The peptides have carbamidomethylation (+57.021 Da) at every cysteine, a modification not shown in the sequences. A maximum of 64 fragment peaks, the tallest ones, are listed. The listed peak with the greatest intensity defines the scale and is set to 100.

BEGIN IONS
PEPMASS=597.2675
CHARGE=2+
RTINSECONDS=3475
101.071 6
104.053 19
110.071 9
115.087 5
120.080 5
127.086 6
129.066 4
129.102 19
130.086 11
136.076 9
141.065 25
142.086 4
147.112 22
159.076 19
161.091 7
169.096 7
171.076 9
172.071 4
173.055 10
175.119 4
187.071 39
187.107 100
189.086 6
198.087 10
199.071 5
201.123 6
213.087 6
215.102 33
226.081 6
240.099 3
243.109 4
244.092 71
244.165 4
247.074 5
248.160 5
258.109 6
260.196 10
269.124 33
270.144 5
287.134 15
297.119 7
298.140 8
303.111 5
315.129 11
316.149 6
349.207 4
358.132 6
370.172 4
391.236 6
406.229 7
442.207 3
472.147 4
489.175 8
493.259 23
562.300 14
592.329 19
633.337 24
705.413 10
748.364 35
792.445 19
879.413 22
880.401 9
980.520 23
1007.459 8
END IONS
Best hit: ADGAMDAGNMLK - 0.99
PTMs: none | Formula: C47H80N14O18S2 | Bonds covered: 9 of 11 | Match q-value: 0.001 | Neutral mass: 1192.520 Da
Annotation:
  147.112 y1
  260.196 y2
  391.236 y3
  562.300 y5
  633.337 y6
  748.364 y7
  1007.459 y10
  187.071 b2
  244.092 b3
  315.129 b4
  129.102 y1-H2O
  130.086 y1-NH3
  226.081 b3-H2O
  297.119 b4-H2O
  159.076 a2
  287.134 a4
  243.109 int(AGN)
  303.111 int(GNM)
  358.132 int(DAGN)
  104.053 immonium M

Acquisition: Digestion was done with trypsin. Mass spectrometer: Q Exactive. Fragmentation method: HCD.